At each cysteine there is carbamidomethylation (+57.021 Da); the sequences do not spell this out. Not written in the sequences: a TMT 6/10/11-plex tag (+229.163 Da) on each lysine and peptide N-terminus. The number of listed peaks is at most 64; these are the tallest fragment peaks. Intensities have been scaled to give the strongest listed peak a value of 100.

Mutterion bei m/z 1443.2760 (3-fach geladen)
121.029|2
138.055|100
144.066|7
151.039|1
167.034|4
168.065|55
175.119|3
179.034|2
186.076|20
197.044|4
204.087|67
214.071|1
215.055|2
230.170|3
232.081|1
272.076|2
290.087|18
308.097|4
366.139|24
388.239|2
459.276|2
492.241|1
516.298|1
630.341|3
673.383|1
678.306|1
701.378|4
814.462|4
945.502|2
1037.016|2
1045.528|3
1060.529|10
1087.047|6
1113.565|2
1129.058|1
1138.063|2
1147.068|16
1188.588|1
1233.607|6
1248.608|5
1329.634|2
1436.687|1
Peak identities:
y1 +R 175.119
b2 +GT 388.239
b3 +A 459.276
b4 +G 516.298
b5 +N 630.341
b6 +A 701.378
b7 +L 814.462
b8 +M 945.502
b9 +D 1060.529
b11 +GA 1188.588
a6 673.383
HexNAc fragment 138.055
HexNAc fragment 144.066
HexNAc-2H2O 168.065
HexNAc-H2O 186.076
HexNAc 204.087
NeuGc-H2O 290.087
NeuGc 308.097
HexHexNAc 366.139
Y0++ 1045.528
Y1++ 1147.068
Y2++ 1248.608
Y3++ 1329.634
whole tag 230.170
Assignment: GTAGNALMDGASQLVGEN(HexNAc4Hex5NeuGc2)R as its M+1 isotope (90%)
Modifications: an N-glycan of composition HexNAc4Hex5NeuGc2 on N18; Molecular formula: C166[13C]4H281N32[15N]O94S; Theoretical neutral mass: 4325.8048 Da; Intensity explained: 90%; Bonds covered: 10 of 18; Observed mass: 4326.806 Da (M+1 peak)

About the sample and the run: Taxon: Mus musculus. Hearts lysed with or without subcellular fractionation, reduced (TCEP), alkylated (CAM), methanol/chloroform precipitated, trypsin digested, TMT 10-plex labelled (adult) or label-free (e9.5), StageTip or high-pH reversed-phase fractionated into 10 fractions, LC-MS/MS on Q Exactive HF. The sample: material: heart; mixed conditions: sexes and strains or genotypes in one TMT set; fraction: 3. Protease for the digest: trypsin. Mass spectrometer Q Exactive HF, fragmentation HCD.